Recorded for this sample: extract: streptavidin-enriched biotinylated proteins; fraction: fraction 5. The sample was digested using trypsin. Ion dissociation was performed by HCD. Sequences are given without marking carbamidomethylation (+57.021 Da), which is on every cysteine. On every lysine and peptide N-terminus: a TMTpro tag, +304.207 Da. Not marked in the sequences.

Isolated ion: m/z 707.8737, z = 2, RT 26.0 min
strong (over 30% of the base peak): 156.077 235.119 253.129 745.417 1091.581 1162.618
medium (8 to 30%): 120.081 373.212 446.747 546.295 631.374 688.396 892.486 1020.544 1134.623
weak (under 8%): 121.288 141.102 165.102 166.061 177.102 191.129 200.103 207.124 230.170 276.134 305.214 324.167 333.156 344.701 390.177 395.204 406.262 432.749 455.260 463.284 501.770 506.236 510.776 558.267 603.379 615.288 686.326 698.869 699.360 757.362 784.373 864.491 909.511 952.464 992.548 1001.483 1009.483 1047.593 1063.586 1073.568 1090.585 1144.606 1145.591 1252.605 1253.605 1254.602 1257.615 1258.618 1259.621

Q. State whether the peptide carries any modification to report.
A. Nope.

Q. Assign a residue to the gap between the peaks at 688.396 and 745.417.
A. The residue matching the gap of 57.021 is glycine (G), residue mass 57.021.

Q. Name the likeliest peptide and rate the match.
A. TGPAGGFQAAPH, probability 99%

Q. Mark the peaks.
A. 120.081 [immonium F], 156.077 [y1], 200.103 [int. QA], 235.119 [y2-H2O], 253.129 [y2], 276.134 [int. FQ], 305.214 [cleaved tag], 324.167 [y3], 333.156 [int. GFQ], 390.177 [int. GGFQ], 395.204 [y4], 406.262 [b1], 463.284 [b2], 506.236 [y5-NH3], 558.267 [int. PAGGFQ], 603.379 [a4], 631.374 [b4], 688.396 [b5], 698.869 [parent-H2O^2], 699.360 [parent-NH3^2], 745.417 [b6], 784.373 [y8], 864.491 [a7], 892.486 [b7], 952.464 [y10], 992.548 [a8], 1009.483 [y11], 1020.544 [b8], 1063.586 [a9], 1073.568 [b9-H2O], 1091.581 [b9], 1134.623 [a10], 1144.606 [b10-H2O], 1145.591 [b10-NH3], 1162.618 [b10]

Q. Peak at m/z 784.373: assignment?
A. m/z 784.373 is due to y8, that is, the last 8 residues (GGFQAAPH), charge 1+.

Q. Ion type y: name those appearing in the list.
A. y1, y2, y3, y4, y8, y10 and y11.

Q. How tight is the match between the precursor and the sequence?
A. Error +0.2 ppm vs. calculated m/z 707.8736.

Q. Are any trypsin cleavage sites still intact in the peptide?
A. Count: 0.